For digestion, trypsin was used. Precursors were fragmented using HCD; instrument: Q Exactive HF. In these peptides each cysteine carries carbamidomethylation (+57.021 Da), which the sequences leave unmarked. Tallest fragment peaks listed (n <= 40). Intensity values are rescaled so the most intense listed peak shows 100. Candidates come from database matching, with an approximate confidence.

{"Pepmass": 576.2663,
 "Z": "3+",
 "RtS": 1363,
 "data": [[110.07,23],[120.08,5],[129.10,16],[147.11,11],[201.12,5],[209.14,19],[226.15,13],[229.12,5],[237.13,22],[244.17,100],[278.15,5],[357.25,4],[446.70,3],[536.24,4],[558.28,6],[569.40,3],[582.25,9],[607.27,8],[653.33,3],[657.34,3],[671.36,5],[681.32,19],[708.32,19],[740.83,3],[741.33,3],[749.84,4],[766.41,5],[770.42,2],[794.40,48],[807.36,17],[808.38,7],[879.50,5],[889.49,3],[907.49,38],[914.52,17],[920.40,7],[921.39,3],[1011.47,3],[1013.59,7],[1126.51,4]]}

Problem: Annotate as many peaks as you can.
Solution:
| m/z | ion |
|---|---|
| 147.11 | y1 |
| 278.15 | y2 |
| 536.24 | y4 |
| 607.27 | y5 |
| 708.32 | y6 |
| 1011.47 | y9 |
| 1126.51 | y10 |
| 749.84 | y13++ |
| 807.36 | y14++ |
| 229.12 | b2 |
| 920.40 | b8 |
| 129.10 | y1-H2O |
| 740.83 | y13-H2O++ |
| 741.33 | y13-NH3++ |
| 201.12 | a2 |
| 120.08 | F immonium |

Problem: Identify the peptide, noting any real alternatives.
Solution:
  IDEDKDGFVTAEEMK [confident, 99%]
Apparently also in the isolation window: HVETDVLIPK (2+), giving b2 237.13, y2 244.17, y3 357.25, y5 569.40, b5 582.25, b6 681.32, b7 794.40, b8 907.49, y8 914.52, y9 1013.59